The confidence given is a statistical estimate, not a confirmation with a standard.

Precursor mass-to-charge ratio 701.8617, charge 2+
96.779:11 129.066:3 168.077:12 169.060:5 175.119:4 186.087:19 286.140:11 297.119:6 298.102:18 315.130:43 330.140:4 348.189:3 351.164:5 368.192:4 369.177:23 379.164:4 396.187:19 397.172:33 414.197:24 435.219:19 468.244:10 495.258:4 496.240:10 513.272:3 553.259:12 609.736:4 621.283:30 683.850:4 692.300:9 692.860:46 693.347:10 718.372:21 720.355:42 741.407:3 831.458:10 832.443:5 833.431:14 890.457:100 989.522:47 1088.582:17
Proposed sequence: QGEVVGIVGESGSGK
How sure: very strong, 99%
Mods: none
Calculated mass: 1401.7100 Da
Precursor error: -0.8 ppm
Matched intensity: 82%
Cleavages seen: 9 of 14
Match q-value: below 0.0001
Source protein: Dipeptide transport ATP-binding protein DppD (dppD, P0AAG1)
Position in protein: 32-46
Residues the ladder does not order: Q1-G2, G9-E10, G12-K15
Identified fragments: 168.077: b2-H2O, 169.060: b2-NH3, 186.087: b2, 286.140: int. GEV, 297.119: b3-H2O, 298.102: b3-NH3, 315.130: b3, 348.189: y4, 396.187: b4-H2O, 397.172: b4-NH3, 414.197: b4, 435.219: y5, 495.258: y11²⁺, 496.240: b5-NH3, 513.272: b5, 553.259: b6-NH3, 621.283: y7, 692.860: p-H2O²⁺, 693.347: p-NH3²⁺, 720.355: y8, 833.431: y9, 890.457: y10, 989.522: y11, 1088.582: y12

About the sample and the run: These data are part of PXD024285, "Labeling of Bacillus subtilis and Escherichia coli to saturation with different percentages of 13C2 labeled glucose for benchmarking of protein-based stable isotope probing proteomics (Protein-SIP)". The study covers Escherichia coli and Bacillus subtilis subsp. subtilis 6051-HGW. Sample details: strain: K12; material: cells; medium: M9 minimal medium with glucose; treatment: glucose-2-13C labeling; dose: 0% 13C2 glucose (natural abundance). The digesting enzyme was trypsin. The fragmentation method was HCD, and the measurements were made on Q Exactive Plus.